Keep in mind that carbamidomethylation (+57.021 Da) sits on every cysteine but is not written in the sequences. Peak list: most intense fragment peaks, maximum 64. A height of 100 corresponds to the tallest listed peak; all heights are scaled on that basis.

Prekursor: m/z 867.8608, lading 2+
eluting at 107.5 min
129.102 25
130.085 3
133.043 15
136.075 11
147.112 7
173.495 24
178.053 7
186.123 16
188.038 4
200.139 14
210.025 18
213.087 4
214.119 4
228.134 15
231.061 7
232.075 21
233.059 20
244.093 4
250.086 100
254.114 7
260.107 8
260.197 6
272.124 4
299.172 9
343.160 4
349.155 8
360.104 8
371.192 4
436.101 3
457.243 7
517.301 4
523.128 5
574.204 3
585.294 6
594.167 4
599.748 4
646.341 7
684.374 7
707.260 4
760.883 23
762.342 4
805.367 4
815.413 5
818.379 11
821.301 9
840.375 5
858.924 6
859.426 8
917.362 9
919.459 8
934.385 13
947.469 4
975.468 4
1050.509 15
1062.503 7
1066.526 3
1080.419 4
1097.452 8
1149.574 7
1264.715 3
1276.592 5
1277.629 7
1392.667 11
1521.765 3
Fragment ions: 250.086 -> y2 +CA, 349.155 -> y3 +V, 228.134 -> b2 +NL, 299.172 -> b3 +A, 821.301 -> b7, 934.385 -> b8 +L, 1097.452 -> b9 +Y, 232.075 -> y2-H2O, 917.362 -> b8-NH3, 1080.419 -> b9-NH3, 200.139 -> a2, 523.128 -> int(SCCD), 133.043 -> immonium C(cam), 136.075 -> immonium Y
Interpretation: NLASCCDLYTSTVCA
Match probability: 99%
Molecular formula: C69H111N19O27S3; Precursor error: +0.7 ppm; Explained intensity: 39%; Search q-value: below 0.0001; Observed mass: 1733.707 Da; Stretches of unproven order: N1-L2, S4-D7, T10-T12, C14-A15

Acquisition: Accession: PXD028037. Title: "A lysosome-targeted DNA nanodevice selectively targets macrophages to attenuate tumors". The analysed material came from Mus musculus. Proteolysis: trypsin. Spectra were acquired by HCD fragmentation; the instrument was Orbitrap Fusion Lumos.